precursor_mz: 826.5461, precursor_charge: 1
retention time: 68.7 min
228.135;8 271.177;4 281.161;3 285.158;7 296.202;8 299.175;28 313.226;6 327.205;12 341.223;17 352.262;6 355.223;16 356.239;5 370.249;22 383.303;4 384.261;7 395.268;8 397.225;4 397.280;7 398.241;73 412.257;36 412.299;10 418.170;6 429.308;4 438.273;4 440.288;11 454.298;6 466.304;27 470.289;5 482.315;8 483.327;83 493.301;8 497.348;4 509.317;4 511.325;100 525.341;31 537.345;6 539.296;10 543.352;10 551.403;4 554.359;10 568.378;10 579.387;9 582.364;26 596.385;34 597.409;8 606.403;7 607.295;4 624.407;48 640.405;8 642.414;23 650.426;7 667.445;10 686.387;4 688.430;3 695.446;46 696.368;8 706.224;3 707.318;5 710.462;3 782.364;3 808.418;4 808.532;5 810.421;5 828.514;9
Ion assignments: 429.308 [y4], 543.352 [y6], 642.414 [y7], 341.223 [b4], 398.241 [b5], 511.325 [b6], 624.407 [b7], 695.446 [b8], 606.403 [b7-H2O], 313.226 [a4], 370.249 [a5], 483.327 [a6], 667.445 [a8], 808.532 [precursor-H2O], 228.135 [internal GGI], 327.205 [internal IVGG]
Possible sequences:
1. AIVGGILAL (prob. 35%)
2. LAVNLIAI (prob. 35%)
3. GILGGILAL (prob. 25%)
The evidence is split between these peptides.

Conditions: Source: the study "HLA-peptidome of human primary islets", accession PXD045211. Biological source: Homo sapiens. Recorded for this sample: material: pancreatic islets; clinical group: non-diabetic donor; treatment: none (untreated); extract: HLA class I-bound peptides (W6/32 immunoprecipitation). Keep in mind that nobody digested this sample with a protease before measuring it. The instrument was timsTOF SCP.